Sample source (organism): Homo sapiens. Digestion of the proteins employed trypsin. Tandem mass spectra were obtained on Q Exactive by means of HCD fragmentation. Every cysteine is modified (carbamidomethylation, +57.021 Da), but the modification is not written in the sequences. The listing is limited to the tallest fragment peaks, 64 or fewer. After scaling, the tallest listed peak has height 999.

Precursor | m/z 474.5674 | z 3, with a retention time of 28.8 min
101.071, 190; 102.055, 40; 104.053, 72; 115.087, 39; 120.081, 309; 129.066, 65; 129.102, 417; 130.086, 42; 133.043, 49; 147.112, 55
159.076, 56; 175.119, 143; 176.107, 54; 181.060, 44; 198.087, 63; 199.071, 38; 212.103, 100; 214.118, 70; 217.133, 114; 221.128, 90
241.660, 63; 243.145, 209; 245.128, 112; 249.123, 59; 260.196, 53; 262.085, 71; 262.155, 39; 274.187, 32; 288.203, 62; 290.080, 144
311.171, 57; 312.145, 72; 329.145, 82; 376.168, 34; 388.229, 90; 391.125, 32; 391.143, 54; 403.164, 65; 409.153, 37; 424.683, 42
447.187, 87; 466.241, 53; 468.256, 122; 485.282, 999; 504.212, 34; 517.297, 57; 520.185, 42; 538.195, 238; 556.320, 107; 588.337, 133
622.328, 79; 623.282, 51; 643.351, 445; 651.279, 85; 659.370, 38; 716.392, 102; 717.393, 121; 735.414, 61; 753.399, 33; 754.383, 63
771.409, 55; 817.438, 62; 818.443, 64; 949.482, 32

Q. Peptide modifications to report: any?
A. No, none.

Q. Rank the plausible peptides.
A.
1) FTCEIQSAPNVR | 0.99

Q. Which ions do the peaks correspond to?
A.
mz,ion
175.119,y1
274.187,y2
388.229,y3
485.282,y4
243.145,y4^2+
556.320,y5
643.351,y6
771.409,y7
249.123,b2
409.153,b3
538.195,b4
651.279,b5
468.256,y4-17
753.399,y7-18
754.383,y7-17
391.143,b3-18
520.185,b4-18
221.128,a2
623.282,a5
159.076,int(SA)
212.103,int(PN)
214.118,int(NV)
262.085,int(TC)
290.080,int(CE)
311.171,int(PNV)
391.125,int(TCE)
403.164,int(CEI)
504.212,int(TCEI)
101.071,imm(Q)
102.055,imm(E)
120.081,imm(F)
133.043,imm(C(cam))

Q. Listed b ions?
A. b2, b3, b4 and b5.

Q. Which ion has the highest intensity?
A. Peak m/z 485.282 -> y4: the last 4 residues (PNVR), charge 1+.

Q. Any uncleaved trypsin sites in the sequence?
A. There are none.

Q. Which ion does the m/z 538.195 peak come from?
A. Peak m/z 538.195 -> b4: the first 4 residues (FTCE), charge 1+.